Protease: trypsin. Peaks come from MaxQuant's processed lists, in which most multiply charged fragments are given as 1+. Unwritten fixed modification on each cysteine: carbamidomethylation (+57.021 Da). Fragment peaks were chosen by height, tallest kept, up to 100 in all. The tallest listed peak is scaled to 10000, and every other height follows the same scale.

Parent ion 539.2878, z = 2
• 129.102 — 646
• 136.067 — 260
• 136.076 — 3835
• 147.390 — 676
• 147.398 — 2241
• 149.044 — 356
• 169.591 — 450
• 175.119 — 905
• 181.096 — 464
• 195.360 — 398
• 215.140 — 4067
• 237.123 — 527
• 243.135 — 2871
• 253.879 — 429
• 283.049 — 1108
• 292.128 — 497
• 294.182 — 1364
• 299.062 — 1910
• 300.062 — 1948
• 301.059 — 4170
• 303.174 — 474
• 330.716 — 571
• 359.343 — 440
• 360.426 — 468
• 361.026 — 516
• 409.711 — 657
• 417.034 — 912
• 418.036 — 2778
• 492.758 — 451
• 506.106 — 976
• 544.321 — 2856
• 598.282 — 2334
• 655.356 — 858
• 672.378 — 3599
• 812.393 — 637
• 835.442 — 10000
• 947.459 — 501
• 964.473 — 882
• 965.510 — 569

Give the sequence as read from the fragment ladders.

Precursor record: m/z 539.2878 | charge 2+ | neutral mass 1076.561 Da.

Start at 19.018 (water plus a proton) and follow the y series from the C-terminus:
y1 175.119: +156.101 = R
y2 303.174: +128.055 = Q
y4 544.321: +241.147 = a gap that may be L/I + Q (this step gives no order)
y5 672.378: +128.057 = Q
y6 835.442: +163.064 = Y
y7 964.473: +129.031 = E
Last y ion to MH+: 113.10 = L/I

So far the sequence reads LEYQ[241.147 Da]QR, with masses in place of the unread parts. Read L as L or I.

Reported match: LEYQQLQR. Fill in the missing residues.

QL accounts for the 241.147 gap (calc. 241.143).
Calculated mass 1076.561 Da; observed 1076.561 Da.

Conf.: near certain
Marked peaks:
mz,ion
136.076,Imm-Y
175.119,y1
215.140,a2
243.135,b2
292.128,internal-YQ
303.174,y2
409.711,y6-17(2+)
544.321,y4
655.356,y5-17
672.378,y5
835.442,y6
947.459,y7-17
964.473,y7